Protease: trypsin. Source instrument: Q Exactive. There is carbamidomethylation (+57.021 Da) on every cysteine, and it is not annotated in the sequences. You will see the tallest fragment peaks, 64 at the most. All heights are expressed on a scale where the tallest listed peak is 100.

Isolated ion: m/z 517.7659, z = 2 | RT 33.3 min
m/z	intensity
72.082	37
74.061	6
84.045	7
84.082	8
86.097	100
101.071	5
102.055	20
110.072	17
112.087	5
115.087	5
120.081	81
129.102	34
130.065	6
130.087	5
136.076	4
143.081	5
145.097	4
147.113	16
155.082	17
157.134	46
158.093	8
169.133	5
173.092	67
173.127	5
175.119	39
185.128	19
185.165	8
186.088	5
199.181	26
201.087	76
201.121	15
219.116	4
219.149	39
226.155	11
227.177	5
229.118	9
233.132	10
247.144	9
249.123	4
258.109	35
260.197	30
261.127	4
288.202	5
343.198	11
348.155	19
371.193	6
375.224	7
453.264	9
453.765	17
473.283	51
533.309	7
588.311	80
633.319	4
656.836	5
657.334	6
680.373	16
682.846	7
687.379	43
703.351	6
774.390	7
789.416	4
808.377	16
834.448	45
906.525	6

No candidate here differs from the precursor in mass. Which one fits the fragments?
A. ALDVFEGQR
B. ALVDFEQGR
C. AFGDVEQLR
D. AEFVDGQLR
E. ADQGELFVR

Which one? D, AEFVDGQLR. Count of matched b and y ions: 2 for A, 2 for B, 3 for C, 8 for D and 1 for E.

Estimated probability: 0.99
Matched peaks:
immonium V 72.082
immonium E-H2O 84.045
immonium L/I 86.097
immonium Q 101.071
immonium E 102.055
immonium R-NH3 112.087
immonium F 120.081
y1-NH3 158.093
a2 173.092
y1 175.119
internal-GQ 186.088
b2 201.087
internal-FV-CO 219.149
internal-FV 247.144
y2 288.202
b3 348.155
y4 473.283
y5 588.311
y6 687.379
y7 834.448